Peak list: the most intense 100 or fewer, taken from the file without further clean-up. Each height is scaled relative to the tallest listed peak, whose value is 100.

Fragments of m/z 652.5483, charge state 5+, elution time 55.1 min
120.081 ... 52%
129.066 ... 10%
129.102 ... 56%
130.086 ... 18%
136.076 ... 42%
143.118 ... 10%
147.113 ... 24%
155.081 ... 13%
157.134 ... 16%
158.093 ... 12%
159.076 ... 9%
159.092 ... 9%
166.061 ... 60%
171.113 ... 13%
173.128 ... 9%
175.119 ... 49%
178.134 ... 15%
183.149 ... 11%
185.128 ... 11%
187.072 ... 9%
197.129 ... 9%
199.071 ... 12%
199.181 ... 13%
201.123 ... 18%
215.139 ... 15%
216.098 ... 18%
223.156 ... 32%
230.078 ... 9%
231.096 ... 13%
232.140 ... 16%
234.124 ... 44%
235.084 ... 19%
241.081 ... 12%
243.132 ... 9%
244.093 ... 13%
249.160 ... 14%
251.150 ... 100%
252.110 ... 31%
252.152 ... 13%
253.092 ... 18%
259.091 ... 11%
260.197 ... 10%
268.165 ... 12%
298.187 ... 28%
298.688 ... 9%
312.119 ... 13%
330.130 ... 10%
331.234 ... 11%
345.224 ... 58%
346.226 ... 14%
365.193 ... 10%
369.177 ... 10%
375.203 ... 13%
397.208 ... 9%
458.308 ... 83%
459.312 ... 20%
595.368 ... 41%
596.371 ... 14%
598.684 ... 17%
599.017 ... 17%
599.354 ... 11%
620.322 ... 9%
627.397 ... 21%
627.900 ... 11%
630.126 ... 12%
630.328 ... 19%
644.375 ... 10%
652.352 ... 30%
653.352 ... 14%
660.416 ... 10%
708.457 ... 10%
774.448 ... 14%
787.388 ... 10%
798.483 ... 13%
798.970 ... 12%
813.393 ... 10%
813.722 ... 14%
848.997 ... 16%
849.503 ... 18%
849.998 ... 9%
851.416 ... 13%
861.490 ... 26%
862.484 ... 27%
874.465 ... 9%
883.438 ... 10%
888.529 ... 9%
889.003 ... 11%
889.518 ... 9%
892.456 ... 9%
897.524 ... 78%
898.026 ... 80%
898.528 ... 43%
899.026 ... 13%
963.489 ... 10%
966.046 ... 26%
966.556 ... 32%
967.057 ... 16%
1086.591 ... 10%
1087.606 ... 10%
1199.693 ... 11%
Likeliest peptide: IHNEDNSQFKDHPTLNDRYLLLHLLGR [very high]
Explained intensity: 60%; Observed mass: 3257.705 Da; Stretches of unproven order: I1-H2, E4-F9, K10-D11, L15-D17, R18-L20
Fragment assignments:
y1	175.119
y2	232.140
y3	345.224
y4	458.308
y5	595.368
y5^2+	298.187
y6	708.457
y10^2+	627.397
y13^2+	798.483
y14^2+	848.997
y15^2+	897.524
y15^3+	598.684
y16^2+	966.046
y16^3+	644.375
y18^2+	1087.606
b2	251.150
b3	365.193
b20^3+	813.393
y1-17	158.093
y15-17^2+	889.003
a2	223.156
internal LG-28	143.118
internal LG	171.113
internal TL-18	197.129
internal TL	215.139
internal SQ	216.098
internal DN	230.078
internal NE	244.093
internal HN	252.110
internal DH	253.092
Imm-F	120.081
Imm-Y	136.076
b2 13C	252.152
y5^2+ 13C	298.688
y3 13C	346.226
y4 13C	459.312
y5 13C	596.371
y15^3+ 13C	599.017
y15^3+ 13C2	599.354
y10^2+ 13C	627.900
b20^3+ 13C	813.722
y14^2+ 13C	849.503
y14^2+ 13C2	849.998
y15^2+ 13C	898.026
y15^2+ 13C2	898.528
y15^2+ 13C3	899.026
y16^2+ 13C	966.556
y16^2+ 13C2	967.057

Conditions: organism=Homo sapiens. Experimental condition: strain: HEK293T; material: cells; genotype: overexpression of SFB-tagged ASF1B; treatment: bait: SFB-ASF1B; extract: tandem affinity purification. The enzyme used for digestion was trypsin. The peptide ions were fragmented by HCD; the mass spectrometer was Q Exactive HF.